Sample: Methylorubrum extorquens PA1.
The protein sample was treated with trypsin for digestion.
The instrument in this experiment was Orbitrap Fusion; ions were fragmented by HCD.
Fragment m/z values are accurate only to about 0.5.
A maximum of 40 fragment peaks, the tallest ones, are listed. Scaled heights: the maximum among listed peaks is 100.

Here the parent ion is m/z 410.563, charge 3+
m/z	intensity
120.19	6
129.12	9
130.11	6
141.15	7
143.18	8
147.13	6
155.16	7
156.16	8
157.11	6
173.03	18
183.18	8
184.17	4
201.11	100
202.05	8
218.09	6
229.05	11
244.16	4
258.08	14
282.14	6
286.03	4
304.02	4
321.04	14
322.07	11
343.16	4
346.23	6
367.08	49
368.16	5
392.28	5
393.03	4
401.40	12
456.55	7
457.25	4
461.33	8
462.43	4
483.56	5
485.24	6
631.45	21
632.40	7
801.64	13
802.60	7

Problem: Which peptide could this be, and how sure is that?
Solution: DIAEGLGLDKAK (0.99)

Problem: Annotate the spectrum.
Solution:
m/z 147.13: y1
m/z 346.23: y3
m/z 461.33: y4
m/z 631.45: y6
m/z 801.64: y8
m/z 401.40: y8²⁺
m/z 229.05: b2
m/z 129.12: y1-H2O
m/z 282.14: b3-H2O
m/z 201.11: a2
m/z 632.40: y6 13C
m/z 802.60: y8 13C

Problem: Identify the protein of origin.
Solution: Probable periplasmic serine endoprotease DegP-like (TK0001_1702, A0A2N9ALS7), residues 304 to 315; it is shared, with other genes numbering 1.

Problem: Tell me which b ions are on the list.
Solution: b2.